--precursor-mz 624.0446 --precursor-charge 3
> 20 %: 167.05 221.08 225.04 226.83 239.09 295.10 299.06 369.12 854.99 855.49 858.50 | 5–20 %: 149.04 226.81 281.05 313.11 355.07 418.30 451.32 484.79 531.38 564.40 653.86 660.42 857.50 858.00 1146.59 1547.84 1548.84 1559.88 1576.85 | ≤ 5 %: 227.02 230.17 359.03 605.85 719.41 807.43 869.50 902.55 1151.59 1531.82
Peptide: (+304.21)-ILEIEGLPDLK(+304.21) with a sodium ion in place of a proton (+21.982 Da) (unlocalised) [40%]; else none of these [60%]
Fragment assignments: {"b1+": 418.30, "y1+": 451.32, "y6++": 484.79, "b2+": 531.38, "y2+": 564.40, "y8++": 605.85, "b3+": 660.42, "b5+": 902.55}

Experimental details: The digest was prepared with trypsin. The mass spectrometer used for acquisition was Orbitrap Fusion Lumos.